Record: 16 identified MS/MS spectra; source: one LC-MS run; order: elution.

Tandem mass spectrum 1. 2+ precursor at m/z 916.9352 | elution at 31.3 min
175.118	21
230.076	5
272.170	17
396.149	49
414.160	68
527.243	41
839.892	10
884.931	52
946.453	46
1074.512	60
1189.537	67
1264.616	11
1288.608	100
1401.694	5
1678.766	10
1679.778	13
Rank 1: DNTTIVDGAGEQSEVAAR (confidence 90%)
Theoretical neutral mass: 1831.8548 Da
Matched intensity: 72%
Cleavages seen: 7 of 17
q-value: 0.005
Order not fixed by the main ion series: D1-N2, G8-A9, G10-A17
Assignments:
  175.118 y1+
  230.076 b2+
  414.160 b4-H2O+
  527.243 b5-H2O+
  946.453 y9+
  1074.512 y11+
  1189.537 y12+
  1288.608 y13+
  1401.694 y14+

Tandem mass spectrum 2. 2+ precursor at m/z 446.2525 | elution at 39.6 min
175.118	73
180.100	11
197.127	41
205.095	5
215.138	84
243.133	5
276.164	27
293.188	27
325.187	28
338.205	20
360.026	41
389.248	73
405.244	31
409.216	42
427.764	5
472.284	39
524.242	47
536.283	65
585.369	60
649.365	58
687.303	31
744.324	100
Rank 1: EILM[+15.9949]LTR (confidence 99%)
Theoretical neutral mass: 890.4895 Da
Matched intensity: 61%
Cleavages seen: 5 of 6
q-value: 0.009
Order not fixed by the main ion series: E1-I2
Assignments:
  175.118 y1+
  215.138 a2+
  243.133 b2+
  276.164 y2+
  293.188 y5-CH4SO++
  325.187 y5++
  338.205 b3-H2O+
  389.248 y3+
  472.284 y4-CH4SO+
  536.283 y4+
  585.369 y5-CH4SO+
  649.365 y5+

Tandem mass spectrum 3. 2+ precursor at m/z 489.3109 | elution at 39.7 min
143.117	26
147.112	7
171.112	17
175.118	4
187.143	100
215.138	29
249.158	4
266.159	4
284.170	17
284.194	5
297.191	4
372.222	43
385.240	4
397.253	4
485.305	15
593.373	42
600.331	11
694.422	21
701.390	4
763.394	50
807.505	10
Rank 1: GLLTPVIHK (confidence 99%)
Theoretical neutral mass: 976.6070 Da
Matched intensity: 38%
Cleavages seen: 6 of 8
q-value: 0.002
Order not fixed by the main ion series: G1-L2, P5-V6
Assignments:
  143.117 a2+
  147.112 y1+
  171.112 b2+
  266.159 y2-H2O+
  284.170 y2+
  284.194 b3+
  297.191 y5++
  385.240 b4+
  397.253 y3+
  593.373 y5+
  694.422 y6+
  807.505 y7+

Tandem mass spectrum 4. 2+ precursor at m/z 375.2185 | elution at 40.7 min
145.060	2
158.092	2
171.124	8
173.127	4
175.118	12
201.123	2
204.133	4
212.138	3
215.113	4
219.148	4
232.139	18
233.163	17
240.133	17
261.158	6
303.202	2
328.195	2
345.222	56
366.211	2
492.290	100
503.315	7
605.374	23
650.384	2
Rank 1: GSLFLGR (confidence 95%)
Theoretical neutral mass: 748.4232 Da
Matched intensity: 90%
Cleavages seen: 5 of 6
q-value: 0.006
Order not fixed by the main ion series: G1-S2
Assignments:
  145.060 b2+
  158.092 y1-NH3+
  173.127 internal SL-CO
  175.118 y1+
  201.123 internal SL
  215.113 y2-NH3+
  232.139 y2+
  233.163 internal LF-CO
  240.133 b3-H2O+
  261.158 internal LF
  328.195 y3-NH3+
  345.222 y3+
  366.211 p-H2O++
  492.290 y4+
  605.374 y5+

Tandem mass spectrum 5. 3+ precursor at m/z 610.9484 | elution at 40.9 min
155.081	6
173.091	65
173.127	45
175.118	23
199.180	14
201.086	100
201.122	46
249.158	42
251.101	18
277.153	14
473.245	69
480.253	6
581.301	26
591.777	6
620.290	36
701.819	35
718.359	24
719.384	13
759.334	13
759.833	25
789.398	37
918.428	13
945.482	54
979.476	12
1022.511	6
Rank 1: AEIDYGTYEAHTTFGR (confidence 99%)
Theoretical neutral mass: 1829.8220 Da
Matched intensity: 51%
Cleavages seen: 11 of 15
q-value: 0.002
Order not fixed by the main ion series: A1-E2, T7-Y8, T13-G15
Assignments:
  173.091 a2+
  175.118 y1+
  201.086 b2+
  480.253 y4+
  581.301 y5+
  591.777 y10++
  620.290 y11++
  701.819 y12++
  718.359 y6+
  759.334 y13++
  789.398 y7+
  918.428 y8+

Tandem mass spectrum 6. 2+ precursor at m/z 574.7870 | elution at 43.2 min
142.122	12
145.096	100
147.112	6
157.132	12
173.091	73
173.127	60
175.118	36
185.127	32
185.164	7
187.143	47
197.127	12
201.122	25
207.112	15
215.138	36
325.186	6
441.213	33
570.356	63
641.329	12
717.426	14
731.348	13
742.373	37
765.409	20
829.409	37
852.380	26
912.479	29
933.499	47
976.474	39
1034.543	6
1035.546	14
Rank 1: TAFSTTVFM[+15.9949]K (confidence 99%)
Theoretical neutral mass: 1147.5583 Da
Matched intensity: 44%
Cleavages seen: 6 of 9
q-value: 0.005
Order not fixed by the main ion series: T1-A2, T6-V7, F8-M9
Assignments:
  145.096 a2+
  147.112 y1+
  173.091 b2+
  441.213 y3+
  641.329 y5+
  742.373 y6+
  765.409 y7-CH4SO+
  829.409 y7+
  912.479 y8-CH4SO+
  976.474 y8+

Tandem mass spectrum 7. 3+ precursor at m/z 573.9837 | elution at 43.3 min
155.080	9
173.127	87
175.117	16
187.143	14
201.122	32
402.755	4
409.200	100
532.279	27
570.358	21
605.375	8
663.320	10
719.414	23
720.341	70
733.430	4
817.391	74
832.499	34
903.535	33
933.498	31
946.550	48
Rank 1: VAIIHAGGLAPGMNTAAR (confidence 90%)
Theoretical neutral mass: 1718.9250 Da
Matched intensity: 63%
Cleavages seen: 8 of 17
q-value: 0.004
Order not fixed by the main ion series: V1-A6, N14-A17
Assignments:
  155.080 internal PG
  175.117 y1+
  409.200 y8++
  532.279 y5+
  605.375 b6+
  663.320 y6+
  719.414 b8+
  720.341 y7+
  817.391 y8+
  832.499 b9+
  903.535 b10+

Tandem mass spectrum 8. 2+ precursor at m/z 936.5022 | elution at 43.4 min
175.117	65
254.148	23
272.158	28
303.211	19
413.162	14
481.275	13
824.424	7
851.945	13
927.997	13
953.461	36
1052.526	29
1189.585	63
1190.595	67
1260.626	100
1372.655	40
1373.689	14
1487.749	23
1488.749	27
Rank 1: GITINIAHVEYQTEKR (confidence 99%)
Theoretical neutral mass: 1870.9901 Da
Matched intensity: 84%
Cleavages seen: 9 of 15
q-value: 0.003
Order not fixed by the main ion series: G1-T3, N5-I6, Y11-E14
Assignments:
  175.117 y1+
  254.148 b3-H2O+
  272.158 b3+
  303.211 y2+
  481.275 b5-H2O+
  824.424 y6+
  953.461 y7+
  1052.526 y8+
  1189.585 y9+
  1190.595 y9+ 13C
  1260.626 y10+
  1487.749 y12+
  1488.749 y12+ 13C

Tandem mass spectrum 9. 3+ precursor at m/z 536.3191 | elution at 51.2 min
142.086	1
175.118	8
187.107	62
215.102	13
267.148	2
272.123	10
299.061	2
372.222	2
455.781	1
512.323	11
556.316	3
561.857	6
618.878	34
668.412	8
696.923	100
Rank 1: DVGVNVLVVRPGQVR (confidence 99%)
Theoretical neutral mass: 1605.9315 Da
Matched intensity: 97%
Cleavages seen: 8 of 14
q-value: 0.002
Order not fixed by the main ion series: D1-V2, V8-R10, P11-V14
Assignments:
  175.118 y1+
  187.107 a2+
  215.102 b2+
  272.123 b3+
  455.781 y8++
  512.323 y9++
  556.316 y5+
  561.857 y10++
  618.878 y11++
  668.412 y12++
  696.923 y13++

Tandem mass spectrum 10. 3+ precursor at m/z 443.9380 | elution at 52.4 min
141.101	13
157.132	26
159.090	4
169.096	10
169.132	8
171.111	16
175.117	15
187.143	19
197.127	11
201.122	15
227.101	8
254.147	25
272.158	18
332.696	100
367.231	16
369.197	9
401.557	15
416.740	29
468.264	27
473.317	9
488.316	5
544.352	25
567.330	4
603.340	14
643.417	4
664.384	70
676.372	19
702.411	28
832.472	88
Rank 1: IGLTIPAPVVHGR (confidence 98%)
Theoretical neutral mass: 1328.7929 Da
Matched intensity: 71%
Cleavages seen: 7 of 12
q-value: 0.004
Order not fixed by the main ion series: I1-G2, L3-I5, P6-A7, H11-G12
Assignments:
  141.101 internal PA-CO
  169.096 internal PA
  169.132 internal PV-CO
  171.111 b2+
  175.117 y1+
  197.127 internal PV
  254.147 internal GLT-H2O
  272.158 internal GLT
  332.696 y6++
  367.231 b4-H2O+
  369.197 y3+
  416.740 y8++
  468.264 y4+
  567.330 y5+
  664.384 y6+
  832.472 y8+

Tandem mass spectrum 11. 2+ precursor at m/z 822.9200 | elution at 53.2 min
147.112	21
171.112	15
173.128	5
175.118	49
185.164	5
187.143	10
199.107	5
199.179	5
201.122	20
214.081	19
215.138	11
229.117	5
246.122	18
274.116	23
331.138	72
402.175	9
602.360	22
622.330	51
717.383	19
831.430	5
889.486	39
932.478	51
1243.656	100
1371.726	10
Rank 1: SWGAPTITNDGVSIAR (confidence 99%)
Theoretical neutral mass: 1643.8267 Da
Matched intensity: 84%
Cleavages seen: 8 of 15
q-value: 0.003
Order not fixed by the main ion series: S1-W2, P5-I7, G11-A15
Assignments:
  171.112 internal PT-CO
  173.128 internal SI-CO
  175.118 y1+
  187.143 internal TI-CO
  199.107 internal PT
  201.122 internal SI
  215.138 internal TI
  246.122 a2+
  274.116 b2+
  331.138 b3+
  402.175 b4+
  602.360 y6+
  622.330 y12++
  717.383 y7+
  831.430 y8+
  932.478 y9+
  1243.656 y12+
  1371.726 y14+

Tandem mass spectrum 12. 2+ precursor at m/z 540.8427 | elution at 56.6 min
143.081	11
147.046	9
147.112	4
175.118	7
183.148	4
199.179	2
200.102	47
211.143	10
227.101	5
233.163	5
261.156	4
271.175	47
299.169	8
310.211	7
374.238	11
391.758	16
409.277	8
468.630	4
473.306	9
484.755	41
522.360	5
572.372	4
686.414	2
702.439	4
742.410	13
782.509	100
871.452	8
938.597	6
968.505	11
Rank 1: AAGVPLVVLGGK (confidence 99%)
Theoretical neutral mass: 1079.6703 Da
Matched intensity: 73%
Cleavages seen: 8 of 11
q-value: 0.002
Order not fixed by the main ion series: P5-L6
Assignments:
  143.081 b2+
  147.112 y1+
  183.148 internal PL-CO
  200.102 b3+
  211.143 internal PL
  261.156 y3+
  271.175 a4+
  299.169 b4+
  310.211 internal VPL
  374.238 y4+
  391.758 y8++
  409.277 internal VPLV
  473.306 y5+
  522.360 internal PLVVL
  572.372 y6+
  782.509 y8+
  938.597 y10+

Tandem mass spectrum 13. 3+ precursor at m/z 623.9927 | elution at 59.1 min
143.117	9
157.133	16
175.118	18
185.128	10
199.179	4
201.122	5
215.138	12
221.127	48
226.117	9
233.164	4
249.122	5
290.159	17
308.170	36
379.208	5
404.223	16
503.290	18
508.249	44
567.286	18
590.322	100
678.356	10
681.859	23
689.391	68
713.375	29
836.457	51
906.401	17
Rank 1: GIHAEPWDKFVSVATGR (confidence 99%)
Theoretical neutral mass: 1868.9533 Da
Matched intensity: 74%
Cleavages seen: 11 of 16
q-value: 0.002
Order not fixed by the main ion series: G1-I2, P6-D8, A14-G16
Assignments:
  143.117 a2+
  175.118 y1+
  290.159 b3-H2O+
  308.170 b3+
  379.208 b4+
  404.223 y4+
  503.290 y5+
  508.249 b5+
  567.286 y15+++
  590.322 y6+
  681.859 y12++
  689.391 y7+
  836.457 y8+
  906.401 b8+

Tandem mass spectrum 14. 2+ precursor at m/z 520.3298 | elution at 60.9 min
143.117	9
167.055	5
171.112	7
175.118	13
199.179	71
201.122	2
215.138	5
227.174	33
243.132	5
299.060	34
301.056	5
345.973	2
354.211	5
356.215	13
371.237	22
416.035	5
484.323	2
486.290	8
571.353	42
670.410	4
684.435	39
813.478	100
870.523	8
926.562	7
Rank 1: IIEISIPVR (confidence 99%)
Theoretical neutral mass: 1038.6437 Da
Matched intensity: 81%
Cleavages seen: 7 of 8
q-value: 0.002
Order not fixed by the main ion series: P7-V8
Assignments:
  175.118 y1+
  199.179 a2+
  201.122 internal IS
  215.138 internal IE-CO
  227.174 b2+
  243.132 internal IE
  354.211 y3-NH3+
  356.215 b3+
  371.237 y3+
  484.323 y4+
  571.353 y5+
  684.435 y6+
  813.478 y7+
  926.562 y8+

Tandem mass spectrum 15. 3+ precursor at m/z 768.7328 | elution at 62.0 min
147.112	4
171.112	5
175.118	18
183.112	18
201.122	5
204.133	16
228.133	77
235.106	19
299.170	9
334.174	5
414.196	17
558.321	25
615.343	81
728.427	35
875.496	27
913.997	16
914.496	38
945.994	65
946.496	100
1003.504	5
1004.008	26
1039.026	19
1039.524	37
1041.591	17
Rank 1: AGVADPNRPM[+15.9949]GSFLFLGPTGVGK (confidence 90%)
Theoretical neutral mass: 2303.1732 Da
Matched intensity: 82%
Cleavages seen: 9 of 22
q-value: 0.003
Order not fixed by the main ion series: A1-V3, P6-L14, P18-V21
Assignments:
  147.112 y1+
  171.112 internal VA
  204.133 y2+
  228.133 b3+
  235.106 internal SF
  299.170 b4+
  414.196 b5+
  558.321 y6+
  615.343 y7+
  728.427 y8+
  875.496 y9+
  913.997 y18-CH4SO++
  945.994 y18++
  946.496 y18++ 13C
  1003.504 y19++
  1039.026 y20++
  1039.524 y20++ 13C

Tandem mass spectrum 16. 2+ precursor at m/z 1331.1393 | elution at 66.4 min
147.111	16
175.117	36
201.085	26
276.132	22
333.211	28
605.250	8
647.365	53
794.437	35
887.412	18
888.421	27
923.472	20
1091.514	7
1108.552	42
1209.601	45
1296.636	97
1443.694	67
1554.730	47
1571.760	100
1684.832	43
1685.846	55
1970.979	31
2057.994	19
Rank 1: GFAEAESDGIIQFSTGGAEFGSGLSVK (confidence 99%)
Theoretical neutral mass: 2660.2606 Da
Matched intensity: 84%
Cleavages seen: 13 of 26
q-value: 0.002
Order not fixed by the main ion series: G1-A3, E4-E6, S7-I10, G16-A18, G21-L24, S25-V26
Assignments:
  147.111 y1+
  201.085 internal AE
  276.132 b3+
  333.211 y3+
  605.250 b6+
  647.365 y7+
  794.437 y8+
  923.472 y9+
  1091.514 y12-NH3+
  1108.552 y12+
  1209.601 y13+
  1296.636 y14+
  1443.694 y15+
  1554.730 y16-NH3+
  1571.760 y16+
  1684.832 y17+
  1685.846 y17+ 13C

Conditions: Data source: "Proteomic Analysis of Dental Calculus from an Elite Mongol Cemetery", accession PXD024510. Dental calculus demineralised and proteins extracted by SP3 modified for calculus, trypsin digestion; nanoLC on C18 HSS T3 column, Q Exactive or Q Exactive HF, data-dependent top-12 HCD. Digestion was done with trypsin.